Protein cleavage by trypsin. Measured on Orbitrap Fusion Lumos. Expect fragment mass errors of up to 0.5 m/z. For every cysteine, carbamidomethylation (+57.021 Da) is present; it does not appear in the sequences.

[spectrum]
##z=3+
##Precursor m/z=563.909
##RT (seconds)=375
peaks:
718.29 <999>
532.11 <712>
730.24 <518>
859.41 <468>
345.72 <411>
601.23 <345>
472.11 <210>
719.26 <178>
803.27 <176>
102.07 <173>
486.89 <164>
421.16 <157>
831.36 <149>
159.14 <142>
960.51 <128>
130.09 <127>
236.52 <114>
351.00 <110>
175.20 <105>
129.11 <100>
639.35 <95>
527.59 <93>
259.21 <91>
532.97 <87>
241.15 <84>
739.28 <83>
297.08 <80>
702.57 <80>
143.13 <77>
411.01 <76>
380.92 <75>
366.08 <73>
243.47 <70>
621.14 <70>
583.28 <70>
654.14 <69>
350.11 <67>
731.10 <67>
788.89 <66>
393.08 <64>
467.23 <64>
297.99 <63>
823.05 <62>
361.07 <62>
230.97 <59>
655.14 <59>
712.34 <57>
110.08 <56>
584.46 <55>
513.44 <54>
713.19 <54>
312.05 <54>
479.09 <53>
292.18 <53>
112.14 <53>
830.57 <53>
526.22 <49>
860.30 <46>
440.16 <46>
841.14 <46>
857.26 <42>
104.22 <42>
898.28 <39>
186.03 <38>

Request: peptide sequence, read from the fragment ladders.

For precursor m/z 563.909 and charge 3+: neutral mass 1688.705 Da.

The y-ion series, read from the C-terminus, with a start of 19.018 (water plus a proton):
y1 175.20: +156.18 = R
y2 312.05: +136.85 = H
y3 472.11: +160.06 = C(+57.02)
y4 601.23: +129.12 = E
y5 730.24: +129.01 = E
y6 859.41: +129.17 = E
How far from the last y ion to MH+? 830.30 = a gap that this step does not resolve

The b series is read from the N-terminus and starts from a proton (1.007):
b 532.11: +531.10 = a gap that this step does not resolve
b 718.29: +186.18 = W
b 831.36: +113.07 = L/I
b 960.51: +129.15 = E

Combined: <gap 531.10>WLEEECHR. These steps give only the mass of each gap. Read L as L or I.

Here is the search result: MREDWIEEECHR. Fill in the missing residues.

MRED accounts for the 531.10 gap (calc. 531.211).
Total: 1688.704 Da calculated, 1688.705 Da from the precursor.

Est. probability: 0.99
Annotated peaks:
110.08: H immonium
159.14: W immonium
175.20: y1
236.52: y3++
312.05: y2
421.16: y6-H2O++
472.11: y3
486.89: y7++
532.11: b4
532.97: b4 iso1
583.28: y4-H2O
601.23: y4
712.34: y5-H2O
718.29: b5
719.26: b5 iso1
730.24: y5
731.10: y5 iso1
831.36: b6
859.41: y6
860.30: y6 iso1
960.51: b7